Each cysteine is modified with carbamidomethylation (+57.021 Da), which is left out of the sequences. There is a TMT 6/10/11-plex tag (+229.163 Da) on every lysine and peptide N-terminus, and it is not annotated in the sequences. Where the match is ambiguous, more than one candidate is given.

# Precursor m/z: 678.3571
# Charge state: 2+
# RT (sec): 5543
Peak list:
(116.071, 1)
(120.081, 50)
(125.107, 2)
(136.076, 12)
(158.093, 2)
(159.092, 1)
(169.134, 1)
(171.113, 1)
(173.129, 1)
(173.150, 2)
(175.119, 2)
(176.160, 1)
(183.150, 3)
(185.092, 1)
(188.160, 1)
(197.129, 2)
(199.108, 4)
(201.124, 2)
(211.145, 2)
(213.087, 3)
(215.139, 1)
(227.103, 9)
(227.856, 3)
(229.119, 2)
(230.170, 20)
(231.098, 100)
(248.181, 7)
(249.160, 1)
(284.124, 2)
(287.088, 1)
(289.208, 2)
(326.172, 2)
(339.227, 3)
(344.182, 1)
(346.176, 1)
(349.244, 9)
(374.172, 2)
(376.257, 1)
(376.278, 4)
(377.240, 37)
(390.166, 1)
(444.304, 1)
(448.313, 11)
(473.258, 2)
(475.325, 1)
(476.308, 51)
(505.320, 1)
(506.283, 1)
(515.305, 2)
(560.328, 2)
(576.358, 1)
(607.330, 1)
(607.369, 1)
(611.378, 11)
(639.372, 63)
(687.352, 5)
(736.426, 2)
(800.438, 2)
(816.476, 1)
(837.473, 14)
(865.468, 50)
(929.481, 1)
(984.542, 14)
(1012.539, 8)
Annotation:
- imm F, 120.081
- imm Y, 136.076
- int. LP-CO, 183.150
- int. PE-CO, 199.108
- int. LP, 211.145
- y2-H2O, 213.087
- int. PE, 227.103
- cleaved tag, 230.170
- y2, 231.098
- y3-H2O, 326.172
- y3, 344.182
- a1, 349.244
- int. PEF, 374.172
- b1, 377.240
- int. YPE, 390.166
- a2, 448.313
- b2, 476.308
- a3, 611.378
- b3, 639.372
- b4, 736.426
- a5, 837.473
- b5, 865.468
- a6, 984.542
- b6, 1012.539
Peptide call: FVYPEFLPD
Confidence in the match: 0.99
Chemical formula: C65[13C]4H95N10[15N]O17
Mass error: -1.1 ppm
Matched intensity: 87%
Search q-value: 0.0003
Protein: Large ribosomal subunit protein bL19m (mRpL19, Q9VHN6)
Location: 64-72
Organism: Drosophila melanogaster
Precursor neutral mass: 1354.700 Da
Cleavage: one end was not made by the enzyme

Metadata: The sample was obtained from Drosophila melanogaster. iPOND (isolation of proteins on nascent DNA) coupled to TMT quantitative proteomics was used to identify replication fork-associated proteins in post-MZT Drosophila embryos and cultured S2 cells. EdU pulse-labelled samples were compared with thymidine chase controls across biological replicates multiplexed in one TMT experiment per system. Sample details: extract: iPOND streptavidin pull-down of EdU-labelled nascent chromatin; multiplexed conditions: EdU pulse and thymidine chase replicates. Digestion: trypsin. The experiment used HCD for fragmentation.